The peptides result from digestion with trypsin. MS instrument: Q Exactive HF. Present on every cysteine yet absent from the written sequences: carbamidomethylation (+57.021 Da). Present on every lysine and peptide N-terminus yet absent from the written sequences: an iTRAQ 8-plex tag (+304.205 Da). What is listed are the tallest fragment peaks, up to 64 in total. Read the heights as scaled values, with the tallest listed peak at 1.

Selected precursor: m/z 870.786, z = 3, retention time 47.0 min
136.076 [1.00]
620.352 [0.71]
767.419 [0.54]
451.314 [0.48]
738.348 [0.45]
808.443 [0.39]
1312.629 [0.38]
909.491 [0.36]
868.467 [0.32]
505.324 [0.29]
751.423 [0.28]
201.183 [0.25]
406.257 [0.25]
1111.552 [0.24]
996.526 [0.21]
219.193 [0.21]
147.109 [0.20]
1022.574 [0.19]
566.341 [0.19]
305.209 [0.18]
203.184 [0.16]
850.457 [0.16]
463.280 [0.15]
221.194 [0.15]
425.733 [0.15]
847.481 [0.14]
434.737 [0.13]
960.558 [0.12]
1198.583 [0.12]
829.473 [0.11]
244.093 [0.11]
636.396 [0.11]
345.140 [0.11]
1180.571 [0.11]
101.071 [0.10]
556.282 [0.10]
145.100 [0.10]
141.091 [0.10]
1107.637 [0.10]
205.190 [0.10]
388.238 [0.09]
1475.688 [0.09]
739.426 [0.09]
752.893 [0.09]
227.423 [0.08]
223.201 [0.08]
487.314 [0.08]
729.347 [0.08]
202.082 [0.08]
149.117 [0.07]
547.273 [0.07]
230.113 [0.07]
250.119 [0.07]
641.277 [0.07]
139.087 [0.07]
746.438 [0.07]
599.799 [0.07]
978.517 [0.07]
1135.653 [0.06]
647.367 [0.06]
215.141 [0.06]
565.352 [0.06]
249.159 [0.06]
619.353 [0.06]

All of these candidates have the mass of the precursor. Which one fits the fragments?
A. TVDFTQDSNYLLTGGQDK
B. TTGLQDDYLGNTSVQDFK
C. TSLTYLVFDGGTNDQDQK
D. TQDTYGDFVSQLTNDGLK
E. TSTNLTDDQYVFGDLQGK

The answer is TVDFTQDSNYLLTGGQDK, option A. Ion types: b and y; matched: 17 for A, 3 for B, 2 for C, 2 for D and 3 for E.

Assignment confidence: confident, 99%
Interpreted peaks: 451.314 = y_1, 566.341 = y_2, 751.423 = y_4, 808.443 = y_5, 909.491 = y_6, 1022.574 = y_7, 1135.653 = y_8, 406.257 = b_1, 505.324 = b_2, 620.352 = b_3, 767.419 = b_4, 868.467 = b_5, 996.526 = b_6, 1111.552 = b_7, 1198.583 = b_8, 1312.629 = b_9, 1475.688 = b_10, 487.314 = b_2-H2O, 850.457 = b_5-H2O, 978.517 = b_6-H2O, 1180.571 = b_8-H2O, 739.426 = a_4, 202.082 = int(SN), 230.113 = int(TQ), 244.093 = int(QD), 345.140 = int(TQD), 101.071 = Q immonium, 136.076 = Y immonium, 305.209 = cleaved tag
Probably mixed in: SAPSVTLFPPSTEELNANK, 3+, precursor 870.81. Ions: 463.280 = b_2, 636.396 = y_3, 647.367 = b_4, 847.481 = b_6, 960.558 = b_7